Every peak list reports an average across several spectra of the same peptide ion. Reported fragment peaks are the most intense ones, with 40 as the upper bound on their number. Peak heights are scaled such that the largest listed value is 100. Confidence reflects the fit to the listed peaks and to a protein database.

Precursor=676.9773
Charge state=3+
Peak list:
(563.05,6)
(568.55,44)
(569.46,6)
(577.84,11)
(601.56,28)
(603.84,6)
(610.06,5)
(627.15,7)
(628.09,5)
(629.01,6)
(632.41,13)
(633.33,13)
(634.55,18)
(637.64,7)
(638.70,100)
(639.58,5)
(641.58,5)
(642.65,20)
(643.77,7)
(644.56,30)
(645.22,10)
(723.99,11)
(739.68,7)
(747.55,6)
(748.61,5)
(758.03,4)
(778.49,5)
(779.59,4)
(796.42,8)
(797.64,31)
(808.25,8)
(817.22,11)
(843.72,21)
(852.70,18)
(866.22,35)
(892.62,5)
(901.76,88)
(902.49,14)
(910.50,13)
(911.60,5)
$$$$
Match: NIAHFGSS(ph)PKYDESQLR
Conf.: leaning
Alternatives: NIAHFGS(ph)SPKYDESQLR [doubtful]
The peaks do not settle the modification site.
Fragment ions (top candidate): {"y15++": 901.76, "y9++": 568.55, "y14++": 866.22, "y13++": 797.64, "parent-H3PO4+++": 644.56, "y15+++": 601.56, "y15-H3PO4++": 852.70, "y7": 910.50, "y5": 632.41, "y12++": 723.99, "y14+++": 577.84, "b8-H3PO4": 796.42, "y7 iso1": 911.60}

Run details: This one is from Plasmodium falciparum. Fragmentation by CID. Fragment tolerance: 0.5 m/z.